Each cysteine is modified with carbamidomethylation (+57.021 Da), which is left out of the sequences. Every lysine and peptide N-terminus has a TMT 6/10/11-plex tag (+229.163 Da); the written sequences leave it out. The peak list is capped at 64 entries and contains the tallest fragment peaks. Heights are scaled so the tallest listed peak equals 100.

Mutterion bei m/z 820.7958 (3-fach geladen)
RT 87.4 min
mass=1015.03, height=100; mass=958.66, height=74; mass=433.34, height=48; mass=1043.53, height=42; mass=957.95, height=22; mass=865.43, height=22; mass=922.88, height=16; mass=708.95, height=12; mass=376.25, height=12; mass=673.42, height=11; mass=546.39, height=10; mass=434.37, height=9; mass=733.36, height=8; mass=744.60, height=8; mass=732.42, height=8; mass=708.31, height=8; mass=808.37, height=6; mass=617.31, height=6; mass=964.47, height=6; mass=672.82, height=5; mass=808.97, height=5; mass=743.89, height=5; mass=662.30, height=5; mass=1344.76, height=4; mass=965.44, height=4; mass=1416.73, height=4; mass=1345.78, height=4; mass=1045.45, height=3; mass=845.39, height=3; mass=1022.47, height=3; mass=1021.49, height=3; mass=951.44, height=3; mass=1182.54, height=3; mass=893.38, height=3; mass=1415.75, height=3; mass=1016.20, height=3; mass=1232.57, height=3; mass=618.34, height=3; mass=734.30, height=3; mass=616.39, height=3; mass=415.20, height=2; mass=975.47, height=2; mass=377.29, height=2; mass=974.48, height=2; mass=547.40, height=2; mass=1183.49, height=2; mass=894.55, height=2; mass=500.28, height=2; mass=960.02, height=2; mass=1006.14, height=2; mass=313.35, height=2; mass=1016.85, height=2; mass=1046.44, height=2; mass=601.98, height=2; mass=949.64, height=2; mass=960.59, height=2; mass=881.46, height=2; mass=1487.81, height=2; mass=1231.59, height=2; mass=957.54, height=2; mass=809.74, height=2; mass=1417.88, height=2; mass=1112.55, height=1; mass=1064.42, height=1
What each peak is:
y1	376.25
y2	433.34
y3	546.39
y4	617.31
y5	732.42
y6	845.39
y7	974.48
y8	1045.45
b4	662.30
b5	733.36
b6	893.38
b7	964.47
b8	1021.49
b10	1231.59
b10^2	616.39
b11	1344.76
b11^2	672.82
b12	1415.75
b12^2	708.31
b13^2	743.89
b14^2	808.37
b16^2	922.88
b17^2	957.95
b18^2	1015.03
b19^2	1043.53
y2-H2O	415.20
a6 or b15^2	865.43
y2 iso1	434.37
y3 iso1	547.40
y4 iso1	618.34
b5 iso1	734.30
b6 iso1	894.55
b7 iso1	965.44
y8 iso1	1046.44
b11 iso1	1345.78
Leading candidate: FADVACAGPLLAAELDALGK (confidence 99%)
Modified residues: only the fixed ones; Formula: C105[13C]8H184N24[15N]2O32S; Matched intensity: 70%; From protein: Phosphoglycerate kinase (pgk, Q8XD03); Residues: 157-176; Protein's organism: Escherichia coli; Order taken from the database: F1-V4, P9-L10

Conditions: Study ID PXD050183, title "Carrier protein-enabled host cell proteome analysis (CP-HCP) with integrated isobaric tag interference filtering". Sample species: Escherichia coli. Experimental condition: strain: DH5-alpha; material: cell lysate digest; medium: LB broth. enzyme=trypsin. Instrument: Orbitrap Fusion, CID. Fragment m/z values are accurate only to about 0.5.